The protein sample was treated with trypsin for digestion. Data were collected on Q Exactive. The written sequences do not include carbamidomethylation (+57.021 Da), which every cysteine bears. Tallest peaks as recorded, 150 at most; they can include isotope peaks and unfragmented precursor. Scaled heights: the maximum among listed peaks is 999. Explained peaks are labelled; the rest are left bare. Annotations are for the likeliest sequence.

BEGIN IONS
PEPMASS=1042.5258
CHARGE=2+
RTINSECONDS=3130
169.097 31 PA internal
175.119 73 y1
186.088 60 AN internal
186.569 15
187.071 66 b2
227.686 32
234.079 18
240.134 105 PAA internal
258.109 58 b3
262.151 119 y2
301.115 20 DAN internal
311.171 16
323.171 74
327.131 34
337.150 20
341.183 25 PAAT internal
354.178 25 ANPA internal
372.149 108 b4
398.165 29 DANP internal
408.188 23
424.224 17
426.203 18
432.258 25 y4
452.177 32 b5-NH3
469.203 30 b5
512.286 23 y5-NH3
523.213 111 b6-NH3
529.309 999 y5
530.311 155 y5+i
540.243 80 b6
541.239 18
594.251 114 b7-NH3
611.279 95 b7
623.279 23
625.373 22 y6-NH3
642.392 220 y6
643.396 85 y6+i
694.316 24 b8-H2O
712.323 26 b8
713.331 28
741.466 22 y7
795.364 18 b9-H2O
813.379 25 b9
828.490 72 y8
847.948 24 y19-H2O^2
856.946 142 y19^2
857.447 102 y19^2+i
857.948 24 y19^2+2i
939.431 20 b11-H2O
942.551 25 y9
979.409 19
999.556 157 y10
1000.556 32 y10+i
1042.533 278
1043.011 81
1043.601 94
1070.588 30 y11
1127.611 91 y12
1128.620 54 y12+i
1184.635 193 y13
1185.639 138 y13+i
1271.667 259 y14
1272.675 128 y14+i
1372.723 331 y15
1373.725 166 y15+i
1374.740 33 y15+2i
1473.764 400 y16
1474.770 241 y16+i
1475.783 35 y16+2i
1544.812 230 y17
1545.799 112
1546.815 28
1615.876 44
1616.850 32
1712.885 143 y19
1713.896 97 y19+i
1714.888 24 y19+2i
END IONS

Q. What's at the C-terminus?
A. R = arginine.

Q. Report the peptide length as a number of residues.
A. The peptide is 23 residues long.

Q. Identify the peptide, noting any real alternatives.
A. ADANPAATTSGGAGNSVLPGLSR, confident